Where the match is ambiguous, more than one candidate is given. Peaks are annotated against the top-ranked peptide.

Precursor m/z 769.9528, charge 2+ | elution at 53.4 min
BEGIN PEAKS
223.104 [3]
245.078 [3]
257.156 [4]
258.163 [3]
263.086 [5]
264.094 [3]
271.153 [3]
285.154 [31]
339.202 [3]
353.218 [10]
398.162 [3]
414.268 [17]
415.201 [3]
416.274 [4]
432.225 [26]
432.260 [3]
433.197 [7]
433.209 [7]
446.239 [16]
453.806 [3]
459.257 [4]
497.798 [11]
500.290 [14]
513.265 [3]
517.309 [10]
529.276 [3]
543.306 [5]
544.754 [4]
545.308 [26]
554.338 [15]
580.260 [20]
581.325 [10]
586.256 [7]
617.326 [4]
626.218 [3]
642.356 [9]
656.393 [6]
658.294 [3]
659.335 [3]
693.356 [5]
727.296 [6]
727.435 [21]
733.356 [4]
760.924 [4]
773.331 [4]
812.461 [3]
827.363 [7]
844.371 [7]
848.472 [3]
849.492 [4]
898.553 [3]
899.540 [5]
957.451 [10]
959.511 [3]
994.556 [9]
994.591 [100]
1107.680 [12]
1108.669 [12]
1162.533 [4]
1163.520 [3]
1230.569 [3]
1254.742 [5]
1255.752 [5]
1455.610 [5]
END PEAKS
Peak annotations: a3 257.156, b3 285.154, PGIA internal 339.202, y4 414.268, b4-NH3 415.201, b4 432.225, y10(2+) 497.798, a5 517.309, y5 543.306, b5 545.308, y11(2+) 554.338, PGIALE internal 581.325, b6 642.356, y6 656.393, y7 727.435, b8 812.461, y10 994.591, y11 1107.680, y12 1254.742, y12 isotope 1255.752
Candidate sequences:
#1 NAVFLPGIALEPGIK (0.99)
Mods: none
Theoretical neutral mass: 1537.8868 Da
Precursor error: +2.7 ppm
Explained intensity: 57%
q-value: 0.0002
Taxon: Caulobacter vibrioides
Neutral mass: 1537.891 Da
Peptide ends: one end was not made by the enzyme

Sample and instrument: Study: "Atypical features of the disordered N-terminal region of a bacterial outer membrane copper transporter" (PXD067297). The sample material stems from Caulobacter vibrioides NA1000. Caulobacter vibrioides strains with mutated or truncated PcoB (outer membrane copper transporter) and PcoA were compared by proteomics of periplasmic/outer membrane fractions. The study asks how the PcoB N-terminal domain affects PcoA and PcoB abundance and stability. Conditions of this sample: strain: NA1000; medium: PYE. Digestion of the proteins employed trypsin. Source instrument: timsTOF Pro.